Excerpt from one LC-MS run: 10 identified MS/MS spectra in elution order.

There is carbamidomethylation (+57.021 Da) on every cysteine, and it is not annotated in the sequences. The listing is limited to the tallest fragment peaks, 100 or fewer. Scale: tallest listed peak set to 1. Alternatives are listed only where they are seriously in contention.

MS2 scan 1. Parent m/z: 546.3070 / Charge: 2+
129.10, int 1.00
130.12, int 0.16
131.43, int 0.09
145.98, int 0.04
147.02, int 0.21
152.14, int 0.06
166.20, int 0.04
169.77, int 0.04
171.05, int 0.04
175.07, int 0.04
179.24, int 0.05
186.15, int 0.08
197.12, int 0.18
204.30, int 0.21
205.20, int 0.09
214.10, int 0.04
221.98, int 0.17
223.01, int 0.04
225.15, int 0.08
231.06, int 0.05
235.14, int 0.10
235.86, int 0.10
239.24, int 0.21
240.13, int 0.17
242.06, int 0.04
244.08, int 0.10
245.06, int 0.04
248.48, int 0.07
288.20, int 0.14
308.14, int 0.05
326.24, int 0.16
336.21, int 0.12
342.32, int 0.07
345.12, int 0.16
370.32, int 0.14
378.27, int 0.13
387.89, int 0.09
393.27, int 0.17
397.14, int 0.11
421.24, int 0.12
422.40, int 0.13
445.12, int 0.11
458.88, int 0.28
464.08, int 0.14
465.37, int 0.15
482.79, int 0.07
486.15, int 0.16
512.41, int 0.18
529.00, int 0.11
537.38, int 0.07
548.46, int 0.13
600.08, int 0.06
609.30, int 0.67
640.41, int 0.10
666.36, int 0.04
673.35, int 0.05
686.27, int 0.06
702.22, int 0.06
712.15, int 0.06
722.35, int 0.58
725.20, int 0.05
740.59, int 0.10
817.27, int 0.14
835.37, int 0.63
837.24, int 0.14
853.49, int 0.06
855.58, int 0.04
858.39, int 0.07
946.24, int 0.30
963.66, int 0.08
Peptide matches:
1) KQILGSSSSGK: 0.99
PTMs: none
Chemical formula: C45H82N14O17
Precursor mass error: +1.1 ppm
Matched intensity: 43%
Bond coverage: 7 of 10
Ions assigned: 147.02 -> y1, 204.30 -> y2, 378.27 -> y4, 609.30 -> y7, 722.35 -> y8, 835.37 -> y9, 963.66 -> y10, 370.32 -> b3, 129.10 -> y1-H2O, 186.15 -> y2-H2O, 239.24 -> b2-H2O, 342.32 -> a3, 465.37 -> b4-H2O or y5, 537.38 -> p-H2O^2+

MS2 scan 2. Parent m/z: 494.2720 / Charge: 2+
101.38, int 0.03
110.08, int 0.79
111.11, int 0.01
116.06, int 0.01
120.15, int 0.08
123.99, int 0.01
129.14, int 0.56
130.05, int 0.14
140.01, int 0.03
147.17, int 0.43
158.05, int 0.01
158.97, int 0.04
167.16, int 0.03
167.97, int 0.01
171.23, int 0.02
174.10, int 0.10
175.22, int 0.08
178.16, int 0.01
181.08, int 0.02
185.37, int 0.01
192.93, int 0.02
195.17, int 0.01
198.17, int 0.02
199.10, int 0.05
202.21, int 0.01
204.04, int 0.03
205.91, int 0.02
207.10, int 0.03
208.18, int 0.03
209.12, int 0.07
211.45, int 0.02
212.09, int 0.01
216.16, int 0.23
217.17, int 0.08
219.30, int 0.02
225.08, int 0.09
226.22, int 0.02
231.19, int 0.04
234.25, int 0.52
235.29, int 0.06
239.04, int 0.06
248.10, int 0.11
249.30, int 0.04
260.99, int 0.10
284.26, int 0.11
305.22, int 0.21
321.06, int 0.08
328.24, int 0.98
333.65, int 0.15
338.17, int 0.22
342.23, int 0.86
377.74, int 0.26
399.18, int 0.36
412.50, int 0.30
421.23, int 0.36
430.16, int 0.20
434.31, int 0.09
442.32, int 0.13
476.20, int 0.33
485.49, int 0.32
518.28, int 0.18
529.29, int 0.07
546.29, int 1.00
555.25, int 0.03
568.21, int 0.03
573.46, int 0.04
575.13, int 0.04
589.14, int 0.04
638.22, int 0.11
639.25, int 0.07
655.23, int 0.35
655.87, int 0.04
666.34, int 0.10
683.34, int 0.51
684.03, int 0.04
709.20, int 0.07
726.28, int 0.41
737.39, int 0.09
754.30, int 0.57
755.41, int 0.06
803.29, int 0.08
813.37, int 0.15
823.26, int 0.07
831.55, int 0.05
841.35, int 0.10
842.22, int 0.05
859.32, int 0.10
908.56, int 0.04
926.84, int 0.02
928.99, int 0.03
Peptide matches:
1) RLEFHASK: 0.99
PTMs: none
Chemical formula: C44H70N14O12
Precursor mass error: -0.3 ppm
Matched intensity: 59%
Bond coverage: 6 of 7
Ions assigned: 147.17 -> y1, 234.25 -> y2, 305.22 -> y3, 442.32 -> y4, 831.55 -> y7, 399.18 -> b3, 546.29 -> b4, 683.34 -> b5, 342.23 -> b5^2+, 754.30 -> b6, 377.74 -> b6^2+, 841.35 -> b7, 421.23 -> b7^2+, 216.16 -> y2-H2O, 529.29 -> b4-NH3, 666.34 -> b5-NH3, 737.39 -> b6-NH3, 823.26 -> b7-H2O, 129.14 -> a1, 518.28 -> a4, 813.37 -> y7-H2O or a7, 485.49 -> p-H2O^2+, 110.08 -> imm(H), 120.15 -> imm(F), 755.41 -> b6 isotope, 842.22 -> b7 isotope

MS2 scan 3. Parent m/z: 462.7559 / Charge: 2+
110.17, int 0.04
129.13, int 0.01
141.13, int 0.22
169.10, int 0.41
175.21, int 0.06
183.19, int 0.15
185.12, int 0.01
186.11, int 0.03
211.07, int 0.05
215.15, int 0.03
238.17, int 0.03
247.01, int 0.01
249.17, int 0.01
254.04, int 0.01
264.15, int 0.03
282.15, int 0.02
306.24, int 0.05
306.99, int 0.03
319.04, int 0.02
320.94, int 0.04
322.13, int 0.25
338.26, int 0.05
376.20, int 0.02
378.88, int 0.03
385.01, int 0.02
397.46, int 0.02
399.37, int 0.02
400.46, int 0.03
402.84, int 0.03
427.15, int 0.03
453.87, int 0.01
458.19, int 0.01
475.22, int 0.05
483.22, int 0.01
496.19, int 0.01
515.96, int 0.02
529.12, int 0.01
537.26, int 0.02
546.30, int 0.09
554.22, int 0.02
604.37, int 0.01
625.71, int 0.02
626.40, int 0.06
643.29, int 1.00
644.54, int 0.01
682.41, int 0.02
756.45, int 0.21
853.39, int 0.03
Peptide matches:
1) APLPAHYR: 0.99
PTMs: none
Chemical formula: C43H65N13O10
Precursor mass error: -0.5 ppm
Matched intensity: 76%
Bond coverage: 7 of 7
Ions assigned: 175.21 -> y1, 338.26 -> y2, 475.22 -> y3, 546.30 -> y4, 643.29 -> y5, 322.13 -> y5^2+, 756.45 -> y6, 378.88 -> y6^2+, 853.39 -> y7, 427.15 -> y7^2+, 169.10 -> b2, 282.15 -> b3, 626.40 -> y5-NH3, 264.15 -> b3-H2O, 141.13 -> a2, 110.17 -> imm(H)

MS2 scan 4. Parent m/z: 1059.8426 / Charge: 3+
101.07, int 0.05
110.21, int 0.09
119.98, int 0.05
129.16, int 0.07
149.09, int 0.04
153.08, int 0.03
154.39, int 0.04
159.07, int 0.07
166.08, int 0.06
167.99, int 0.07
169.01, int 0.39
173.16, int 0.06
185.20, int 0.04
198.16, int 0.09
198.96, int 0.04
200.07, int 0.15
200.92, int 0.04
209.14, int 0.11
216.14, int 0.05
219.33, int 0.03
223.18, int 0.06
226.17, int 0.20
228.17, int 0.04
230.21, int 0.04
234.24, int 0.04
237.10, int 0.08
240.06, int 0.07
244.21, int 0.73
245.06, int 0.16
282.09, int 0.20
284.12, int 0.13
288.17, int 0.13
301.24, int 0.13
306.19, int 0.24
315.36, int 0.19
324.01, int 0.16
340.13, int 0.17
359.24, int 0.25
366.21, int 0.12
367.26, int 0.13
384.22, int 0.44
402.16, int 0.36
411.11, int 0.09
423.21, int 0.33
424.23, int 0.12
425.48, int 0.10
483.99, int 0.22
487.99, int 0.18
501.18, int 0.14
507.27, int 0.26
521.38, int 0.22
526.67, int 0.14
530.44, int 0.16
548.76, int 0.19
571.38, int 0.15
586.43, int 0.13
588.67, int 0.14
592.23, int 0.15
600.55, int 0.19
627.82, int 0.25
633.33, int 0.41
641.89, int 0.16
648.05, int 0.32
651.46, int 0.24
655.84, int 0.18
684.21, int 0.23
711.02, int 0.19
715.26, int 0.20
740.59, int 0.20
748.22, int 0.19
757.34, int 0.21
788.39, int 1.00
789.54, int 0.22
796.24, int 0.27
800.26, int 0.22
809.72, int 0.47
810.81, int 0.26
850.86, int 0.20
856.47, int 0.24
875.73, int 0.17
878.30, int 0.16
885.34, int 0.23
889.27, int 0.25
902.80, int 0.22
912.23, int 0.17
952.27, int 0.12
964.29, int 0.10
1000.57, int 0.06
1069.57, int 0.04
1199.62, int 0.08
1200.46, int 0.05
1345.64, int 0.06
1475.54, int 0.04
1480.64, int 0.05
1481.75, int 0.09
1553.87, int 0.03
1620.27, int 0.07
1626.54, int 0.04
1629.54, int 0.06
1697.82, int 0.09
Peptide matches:
1) VSHVCSQTNGAGTGAAQAPALPAQDHYEALR: 0.90
PTMs: only the fixed ones
Chemical formula: C133H209N43O46S
Precursor mass error: +0.1 ppm
Matched intensity: 30%
Bond coverage: 12 of 30
Ions assigned: 288.17 -> y2, 359.24 -> y3, 651.46 -> y5, 788.39 -> y6, 1199.62 -> y10, 952.27 -> y28^3+, 324.01 -> b3, 423.21 -> b4, 507.27 -> b9^2+, 571.38 -> b11^2+, 1626.54 -> b17, 1697.82 -> b18, 1345.64 -> b27^2+, 964.29 -> b29^3+, 633.33 -> y5-H2O, 885.34 -> y7-H2O, 169.01 -> b2-H2O, 306.19 -> b3-H2O, 159.07 -> a2, 110.21 -> imm(H), 424.23 -> b4 isotope, 789.54 -> y6 isotope, 1200.46 -> y10 isotope

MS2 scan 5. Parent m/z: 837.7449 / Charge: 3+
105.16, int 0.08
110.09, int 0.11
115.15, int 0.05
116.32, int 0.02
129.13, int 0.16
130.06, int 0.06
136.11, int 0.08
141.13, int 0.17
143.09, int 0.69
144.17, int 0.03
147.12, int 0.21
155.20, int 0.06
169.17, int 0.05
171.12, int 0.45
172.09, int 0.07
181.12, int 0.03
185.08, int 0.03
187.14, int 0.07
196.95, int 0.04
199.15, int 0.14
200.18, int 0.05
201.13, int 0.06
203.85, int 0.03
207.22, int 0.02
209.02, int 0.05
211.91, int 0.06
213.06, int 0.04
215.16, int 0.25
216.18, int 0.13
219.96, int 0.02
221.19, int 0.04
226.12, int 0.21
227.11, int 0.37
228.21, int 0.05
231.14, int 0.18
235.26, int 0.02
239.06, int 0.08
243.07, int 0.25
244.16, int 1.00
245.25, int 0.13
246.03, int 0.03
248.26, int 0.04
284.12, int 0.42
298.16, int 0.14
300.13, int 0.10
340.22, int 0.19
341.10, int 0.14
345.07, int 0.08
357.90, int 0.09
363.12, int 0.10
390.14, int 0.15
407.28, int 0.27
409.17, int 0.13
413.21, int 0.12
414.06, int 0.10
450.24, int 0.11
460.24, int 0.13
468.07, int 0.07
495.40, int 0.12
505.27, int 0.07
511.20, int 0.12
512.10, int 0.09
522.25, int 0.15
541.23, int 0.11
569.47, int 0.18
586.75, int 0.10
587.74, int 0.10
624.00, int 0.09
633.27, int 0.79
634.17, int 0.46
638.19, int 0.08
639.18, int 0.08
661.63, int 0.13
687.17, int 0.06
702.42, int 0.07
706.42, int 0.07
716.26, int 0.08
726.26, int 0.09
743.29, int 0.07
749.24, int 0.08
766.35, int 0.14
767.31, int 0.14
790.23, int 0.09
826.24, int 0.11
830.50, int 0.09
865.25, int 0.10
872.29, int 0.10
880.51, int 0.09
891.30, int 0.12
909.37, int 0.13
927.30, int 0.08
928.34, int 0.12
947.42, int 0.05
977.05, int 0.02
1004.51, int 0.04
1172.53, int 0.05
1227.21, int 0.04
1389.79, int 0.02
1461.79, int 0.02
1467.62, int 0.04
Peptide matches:
1) GILEPDKHCSTTPAGNSLPEYPK: 0.99
PTMs: only the fixed ones
Chemical formula: C109H171N29O37S
Precursor mass error: +0.7 ppm
Matched intensity: 43%
Bond coverage: 12 of 22
Ions assigned: 147.12 -> y1, 244.16 -> y2, 407.28 -> y3, 633.27 -> y5, 947.42 -> y8, 1004.51 -> y9, 1172.53 -> y11, 586.75 -> y11^2+, 1461.79 -> y14, 171.12 -> b2, 284.12 -> b3, 413.21 -> b4, 569.47 -> b10^2+, 129.13 -> y1-H2O, 226.12 -> y2-H2O, 227.11 -> y2-NH3, 390.14 -> y3-NH3, 143.09 -> a2, 110.09 -> imm(H), 136.11 -> imm(Y)

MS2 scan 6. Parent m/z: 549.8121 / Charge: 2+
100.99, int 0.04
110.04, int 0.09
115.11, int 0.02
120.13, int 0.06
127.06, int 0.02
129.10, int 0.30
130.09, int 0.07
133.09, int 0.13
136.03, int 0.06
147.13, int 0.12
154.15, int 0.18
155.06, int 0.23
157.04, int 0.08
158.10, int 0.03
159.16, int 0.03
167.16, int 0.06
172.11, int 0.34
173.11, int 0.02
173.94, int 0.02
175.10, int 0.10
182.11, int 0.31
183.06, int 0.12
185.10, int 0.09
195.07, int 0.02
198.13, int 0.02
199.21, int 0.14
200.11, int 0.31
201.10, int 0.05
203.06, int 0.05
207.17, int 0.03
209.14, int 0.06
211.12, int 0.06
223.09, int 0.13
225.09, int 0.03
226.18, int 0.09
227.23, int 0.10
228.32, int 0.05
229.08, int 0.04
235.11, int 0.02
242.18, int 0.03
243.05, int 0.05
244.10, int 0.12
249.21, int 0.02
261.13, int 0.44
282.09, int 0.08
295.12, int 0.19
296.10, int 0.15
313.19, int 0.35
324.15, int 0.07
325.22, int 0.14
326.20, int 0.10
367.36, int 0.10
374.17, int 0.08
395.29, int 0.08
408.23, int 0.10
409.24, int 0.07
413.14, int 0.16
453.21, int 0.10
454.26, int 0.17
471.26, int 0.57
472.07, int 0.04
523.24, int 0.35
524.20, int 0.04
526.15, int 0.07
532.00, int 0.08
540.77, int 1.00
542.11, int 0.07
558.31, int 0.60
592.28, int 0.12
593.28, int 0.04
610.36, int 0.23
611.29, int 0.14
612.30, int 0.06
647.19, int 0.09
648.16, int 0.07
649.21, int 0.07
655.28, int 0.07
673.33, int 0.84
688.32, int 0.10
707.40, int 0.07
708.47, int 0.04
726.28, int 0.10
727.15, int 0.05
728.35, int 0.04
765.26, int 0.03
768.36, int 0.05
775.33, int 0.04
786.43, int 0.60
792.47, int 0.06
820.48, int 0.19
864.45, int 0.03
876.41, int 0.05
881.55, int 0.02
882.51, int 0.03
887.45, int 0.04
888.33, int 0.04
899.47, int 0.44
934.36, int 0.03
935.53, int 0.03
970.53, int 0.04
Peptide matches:
1) QALLDSPLNK: 0.99
PTMs: none
Chemical formula: C48H83N13O16
Precursor mass error: +1.4 ppm
Matched intensity: 63%
Bond coverage: 9 of 9
Ions assigned: 147.13 -> y1, 261.13 -> y2, 374.17 -> y3, 471.26 -> y4, 558.31 -> y5, 673.33 -> y6, 786.43 -> y7, 899.47 -> y8, 970.53 -> y9, 200.11 -> b2, 313.19 -> b3, 129.10 -> y1-H2O, 244.10 -> y2-NH3, 453.21 -> y4-H2O, 454.26 -> y4-NH3, 655.28 -> y6-H2O, 768.36 -> y7-H2O, 881.55 -> y8-H2O, 882.51 -> y8-NH3, 182.11 -> b2-H2O, 295.12 -> b3-H2O, 408.23 -> b4-H2O, 523.24 -> b5-H2O, 610.36 -> b6-H2O, 707.40 -> b7-H2O, 820.48 -> b8-H2O, 935.53 -> b9-NH3, 100.99 -> a1, 172.11 -> a2, 540.77 -> p-H2O^2+, 472.07 -> y4 isotope

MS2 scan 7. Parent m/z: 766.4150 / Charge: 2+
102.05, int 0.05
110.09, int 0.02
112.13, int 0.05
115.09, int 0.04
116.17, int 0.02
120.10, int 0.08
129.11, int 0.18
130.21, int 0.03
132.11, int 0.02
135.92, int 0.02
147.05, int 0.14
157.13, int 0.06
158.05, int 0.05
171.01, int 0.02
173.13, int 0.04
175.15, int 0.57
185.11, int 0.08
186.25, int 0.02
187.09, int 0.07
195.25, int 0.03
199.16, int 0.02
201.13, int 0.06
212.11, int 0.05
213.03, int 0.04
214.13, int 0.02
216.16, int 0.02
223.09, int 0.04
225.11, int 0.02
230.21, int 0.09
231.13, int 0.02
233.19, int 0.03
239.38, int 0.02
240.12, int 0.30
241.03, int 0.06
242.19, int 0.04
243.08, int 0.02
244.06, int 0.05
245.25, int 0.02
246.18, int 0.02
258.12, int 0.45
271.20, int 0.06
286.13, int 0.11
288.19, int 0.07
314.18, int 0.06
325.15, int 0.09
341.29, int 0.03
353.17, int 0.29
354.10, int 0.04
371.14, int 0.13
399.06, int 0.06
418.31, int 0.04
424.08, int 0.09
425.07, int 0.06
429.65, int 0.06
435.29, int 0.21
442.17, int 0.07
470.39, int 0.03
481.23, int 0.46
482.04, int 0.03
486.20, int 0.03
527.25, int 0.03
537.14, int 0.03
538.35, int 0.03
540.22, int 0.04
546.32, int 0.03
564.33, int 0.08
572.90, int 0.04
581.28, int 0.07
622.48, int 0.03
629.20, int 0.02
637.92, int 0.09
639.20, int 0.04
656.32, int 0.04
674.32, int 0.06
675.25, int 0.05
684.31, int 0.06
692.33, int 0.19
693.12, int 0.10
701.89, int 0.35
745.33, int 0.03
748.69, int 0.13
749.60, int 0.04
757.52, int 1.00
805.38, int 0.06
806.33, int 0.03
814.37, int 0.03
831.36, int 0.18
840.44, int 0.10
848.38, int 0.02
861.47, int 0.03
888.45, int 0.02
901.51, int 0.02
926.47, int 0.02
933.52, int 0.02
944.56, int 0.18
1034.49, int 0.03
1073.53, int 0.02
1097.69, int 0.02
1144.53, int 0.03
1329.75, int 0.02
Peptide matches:
1) EQLAELRQEFLR: 0.99
PTMs: none
Chemical formula: C67H110N20O21
Precursor mass error: +0.0 ppm
Matched intensity: 65%
Bond coverage: 11 of 11
Ions assigned: 175.15 -> y1, 288.19 -> y2, 435.29 -> y3, 564.33 -> y4, 692.33 -> y5, 481.23 -> y7^2+, 637.92 -> y10^2+, 701.89 -> y11^2+, 258.12 -> b2, 371.14 -> b3, 442.17 -> b4, 684.31 -> b6, 840.44 -> b7, 157.13 -> y1-H2O, 271.20 -> y2-NH3, 418.31 -> y3-NH3, 546.32 -> y4-H2O, 674.32 -> y5-H2O, 831.36 -> y6-NH3, 944.56 -> y7-NH3, 1144.53 -> y9-NH3, 240.12 -> b2-H2O, 353.17 -> b3-H2O, 424.08 -> b4-H2O, 102.05 -> a1, 230.21 -> a2, 1329.75 -> a11, 757.52 -> p-H2O^2+, 120.10 -> imm(F)

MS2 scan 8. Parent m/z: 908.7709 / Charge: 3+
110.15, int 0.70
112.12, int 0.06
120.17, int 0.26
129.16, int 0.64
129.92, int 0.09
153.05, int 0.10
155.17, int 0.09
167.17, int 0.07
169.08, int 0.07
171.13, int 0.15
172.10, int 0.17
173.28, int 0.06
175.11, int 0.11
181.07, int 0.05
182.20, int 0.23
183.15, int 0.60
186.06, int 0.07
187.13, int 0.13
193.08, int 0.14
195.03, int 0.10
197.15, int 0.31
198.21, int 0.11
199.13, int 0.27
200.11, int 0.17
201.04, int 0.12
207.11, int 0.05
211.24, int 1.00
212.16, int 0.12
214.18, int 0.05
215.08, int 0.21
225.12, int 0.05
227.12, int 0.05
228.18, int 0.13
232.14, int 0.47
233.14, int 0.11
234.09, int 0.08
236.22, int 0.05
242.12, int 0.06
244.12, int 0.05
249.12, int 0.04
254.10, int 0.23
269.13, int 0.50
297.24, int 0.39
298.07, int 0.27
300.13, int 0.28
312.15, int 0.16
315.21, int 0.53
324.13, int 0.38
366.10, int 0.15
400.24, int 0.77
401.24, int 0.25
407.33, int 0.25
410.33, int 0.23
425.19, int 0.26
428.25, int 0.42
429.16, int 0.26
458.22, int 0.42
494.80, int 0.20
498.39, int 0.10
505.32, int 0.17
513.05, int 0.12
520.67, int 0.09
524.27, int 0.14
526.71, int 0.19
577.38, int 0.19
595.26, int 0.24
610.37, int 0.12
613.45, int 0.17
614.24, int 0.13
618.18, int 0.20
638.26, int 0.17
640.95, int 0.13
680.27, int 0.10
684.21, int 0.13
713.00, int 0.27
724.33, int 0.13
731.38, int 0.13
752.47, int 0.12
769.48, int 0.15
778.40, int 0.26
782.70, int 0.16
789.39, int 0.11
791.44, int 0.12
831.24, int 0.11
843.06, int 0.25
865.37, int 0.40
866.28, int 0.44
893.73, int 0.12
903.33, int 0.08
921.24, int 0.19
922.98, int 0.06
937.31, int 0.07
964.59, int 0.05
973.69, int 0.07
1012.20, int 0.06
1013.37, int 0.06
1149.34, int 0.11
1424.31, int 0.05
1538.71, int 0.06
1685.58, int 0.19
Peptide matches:
1) KADLPLLTSTFLGSHMFSCCPEGR: 0.99
PTMs: only the fixed ones
Chemical formula: C118H186N32O36S3
Precursor mass error: +1.4 ppm
Matched intensity: 42%
Bond coverage: 17 of 23
Ions assigned: 175.11 -> y1, 232.14 -> y2, 181.07 -> y3^2+, 458.22 -> y4, 618.18 -> y5, 778.40 -> y6, 865.37 -> y7, 640.95 -> y10^2+, 713.00 -> y12^2+, 769.48 -> y13^2+, 843.06 -> y14^2+, 893.73 -> y15^2+, 1149.34 -> y20^2+, 866.28 -> y23^3+, 315.21 -> b3, 428.25 -> b4, 638.26 -> b6, 791.44 -> b15^2+, 214.18 -> y2-H2O, 182.20 -> b2-H2O, 183.15 -> b2-NH3, 297.24 -> b3-H2O, 410.33 -> b4-H2O, 400.24 -> a4, 610.37 -> a6, 215.08 -> y2-NH3 or b4^2+, 110.15 -> imm(H), 120.17 -> imm(F)

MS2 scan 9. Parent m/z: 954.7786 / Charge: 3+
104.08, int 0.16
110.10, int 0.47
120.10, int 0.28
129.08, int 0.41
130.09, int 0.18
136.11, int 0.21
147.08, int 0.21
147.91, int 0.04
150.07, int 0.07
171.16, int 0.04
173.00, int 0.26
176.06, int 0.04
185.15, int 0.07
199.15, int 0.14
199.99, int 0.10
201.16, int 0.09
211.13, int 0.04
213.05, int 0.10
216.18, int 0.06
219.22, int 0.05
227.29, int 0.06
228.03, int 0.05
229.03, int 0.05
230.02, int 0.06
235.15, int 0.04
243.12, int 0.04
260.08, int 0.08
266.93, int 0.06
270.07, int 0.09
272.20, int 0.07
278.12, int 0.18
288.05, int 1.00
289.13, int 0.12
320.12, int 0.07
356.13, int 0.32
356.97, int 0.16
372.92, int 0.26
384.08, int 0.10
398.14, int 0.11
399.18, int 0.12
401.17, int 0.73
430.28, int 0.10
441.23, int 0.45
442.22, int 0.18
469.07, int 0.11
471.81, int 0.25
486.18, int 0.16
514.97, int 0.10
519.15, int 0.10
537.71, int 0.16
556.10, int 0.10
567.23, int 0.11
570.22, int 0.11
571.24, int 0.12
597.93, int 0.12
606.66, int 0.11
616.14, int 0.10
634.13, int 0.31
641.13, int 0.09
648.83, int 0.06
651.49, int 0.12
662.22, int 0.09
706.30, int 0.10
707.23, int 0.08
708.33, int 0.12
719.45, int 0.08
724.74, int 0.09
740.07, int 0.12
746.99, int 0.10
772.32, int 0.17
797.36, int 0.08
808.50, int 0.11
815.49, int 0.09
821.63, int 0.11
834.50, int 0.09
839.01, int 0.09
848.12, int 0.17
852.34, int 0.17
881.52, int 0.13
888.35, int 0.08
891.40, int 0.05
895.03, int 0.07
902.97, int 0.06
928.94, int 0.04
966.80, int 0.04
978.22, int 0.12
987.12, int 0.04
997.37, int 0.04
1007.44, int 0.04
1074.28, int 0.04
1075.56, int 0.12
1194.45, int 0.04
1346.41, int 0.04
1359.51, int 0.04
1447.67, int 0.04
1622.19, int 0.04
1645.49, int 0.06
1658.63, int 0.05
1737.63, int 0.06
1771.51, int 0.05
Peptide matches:
1) DGDLIATKEEFTAFLHPEEYDYMK: 0.98
PTMs: none
Chemical formula: C130H188N28O43S
Precursor mass error: +1.2 ppm
Matched intensity: 45%
Bond coverage: 9 of 23
Ions assigned: 147.08 -> y1, 278.12 -> y2, 441.23 -> y3, 556.10 -> y4, 1074.28 -> y8, 537.71 -> y8^2+, 772.32 -> y12^2+, 514.97 -> y12^3+, 173.00 -> b2, 288.05 -> b3, 401.17 -> b4, 895.03 -> b16^2+, 129.08 -> y1-H2O, 1194.45 -> y9-NH3, 270.07 -> b3-H2O, 567.23 -> b6-H2O, 797.36 -> b8-NH3, 486.18 -> a5, 260.08 -> a3 or y2-H2O, 104.08 -> imm(M), 110.10 -> imm(H), 120.10 -> imm(F), 136.11 -> imm(Y), 442.22 -> y3 isotope

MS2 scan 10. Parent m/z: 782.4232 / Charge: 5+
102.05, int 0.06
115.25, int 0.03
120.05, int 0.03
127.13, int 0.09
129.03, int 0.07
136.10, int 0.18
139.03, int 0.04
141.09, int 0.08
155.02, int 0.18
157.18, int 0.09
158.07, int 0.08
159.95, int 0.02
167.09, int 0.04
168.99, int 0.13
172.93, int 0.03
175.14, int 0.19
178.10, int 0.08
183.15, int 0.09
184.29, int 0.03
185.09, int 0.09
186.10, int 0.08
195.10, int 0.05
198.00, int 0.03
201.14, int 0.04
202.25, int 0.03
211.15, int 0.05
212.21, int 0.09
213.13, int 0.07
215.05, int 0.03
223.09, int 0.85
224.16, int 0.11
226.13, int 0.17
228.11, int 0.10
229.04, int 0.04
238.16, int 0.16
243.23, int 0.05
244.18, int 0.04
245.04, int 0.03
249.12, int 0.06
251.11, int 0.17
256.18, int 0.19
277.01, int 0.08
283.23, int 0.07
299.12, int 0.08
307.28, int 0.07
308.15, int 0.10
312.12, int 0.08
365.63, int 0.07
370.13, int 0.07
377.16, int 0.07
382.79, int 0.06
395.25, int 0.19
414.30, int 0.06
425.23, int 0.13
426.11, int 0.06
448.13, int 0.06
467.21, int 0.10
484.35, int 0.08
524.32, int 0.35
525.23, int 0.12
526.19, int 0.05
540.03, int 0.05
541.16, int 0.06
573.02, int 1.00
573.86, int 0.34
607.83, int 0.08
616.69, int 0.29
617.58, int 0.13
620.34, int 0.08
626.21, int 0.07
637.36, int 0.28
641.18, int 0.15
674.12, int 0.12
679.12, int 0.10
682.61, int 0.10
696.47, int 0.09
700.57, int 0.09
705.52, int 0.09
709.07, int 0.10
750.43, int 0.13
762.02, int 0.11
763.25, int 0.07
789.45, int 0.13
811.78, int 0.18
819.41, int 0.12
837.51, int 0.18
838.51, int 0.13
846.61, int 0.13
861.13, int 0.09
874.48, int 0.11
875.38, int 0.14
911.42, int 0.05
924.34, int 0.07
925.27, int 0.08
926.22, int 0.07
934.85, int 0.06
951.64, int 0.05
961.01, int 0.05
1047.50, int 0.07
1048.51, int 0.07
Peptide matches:
1) TGSPAPSADHVQDHGALKDIVINANPASPPLSLLVLHR: 0.85
PTMs: none
Chemical formula: C172H279N51O53
Precursor mass error: +2.3 ppm
Matched intensity: 25%
Bond coverage: 9 of 37
Ions assigned: 175.14 -> y1, 312.12 -> y2, 425.23 -> y3, 524.32 -> y4, 637.36 -> y5, 750.43 -> y6, 837.51 -> y7, 573.02 -> y10^2+, 414.30 -> b5, 620.34 -> y5-NH3, 141.09 -> b2-H2O, 228.11 -> b3-H2O, 525.23 -> y4 isotope

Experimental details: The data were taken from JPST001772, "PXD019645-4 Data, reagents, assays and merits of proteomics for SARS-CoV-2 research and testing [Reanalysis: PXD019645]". Cell lysates digested, fractionated, analysed by LC-MS/MS on an Orbitrap Fusion Lumos. The proteins underwent trypsin digestion. Source instrument: Orbitrap Fusion Lumos. Fragment masses are of low resolution, good to about 0.5 m/z.